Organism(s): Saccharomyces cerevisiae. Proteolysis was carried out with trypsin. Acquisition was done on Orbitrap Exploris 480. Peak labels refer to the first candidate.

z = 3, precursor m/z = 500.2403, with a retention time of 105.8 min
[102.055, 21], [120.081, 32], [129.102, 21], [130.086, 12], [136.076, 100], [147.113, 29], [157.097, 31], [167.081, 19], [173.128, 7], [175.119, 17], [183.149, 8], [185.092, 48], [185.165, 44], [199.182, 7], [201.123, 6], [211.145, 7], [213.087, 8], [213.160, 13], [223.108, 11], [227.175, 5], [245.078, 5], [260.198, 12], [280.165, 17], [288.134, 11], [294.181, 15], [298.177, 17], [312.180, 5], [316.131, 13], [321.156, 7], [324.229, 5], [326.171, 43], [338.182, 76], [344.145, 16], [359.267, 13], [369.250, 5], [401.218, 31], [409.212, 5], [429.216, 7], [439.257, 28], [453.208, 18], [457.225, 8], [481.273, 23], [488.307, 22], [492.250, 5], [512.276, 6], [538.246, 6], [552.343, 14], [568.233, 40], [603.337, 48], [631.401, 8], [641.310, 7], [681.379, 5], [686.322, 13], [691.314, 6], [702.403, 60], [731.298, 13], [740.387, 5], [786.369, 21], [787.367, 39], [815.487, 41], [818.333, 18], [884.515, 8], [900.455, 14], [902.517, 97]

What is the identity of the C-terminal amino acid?
Arginine (R).

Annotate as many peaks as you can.
Y immonium 136.076, y2 338.182, a2 185.092, b3 326.171, y4 568.233, b4 439.257, E immonium 102.055, y3 453.208, y6 818.333, a3 298.177, y1 175.119, b5 552.343, y5 731.298, b2 213.087, y2-NH3 321.156, internal PII 324.229, b6 681.379

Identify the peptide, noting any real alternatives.
DPIIIESYDDYR 99%

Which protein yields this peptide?
Cytochrome c oxidase subunit 4, mitochondrial (COX4, P04037), residues 96 to 107.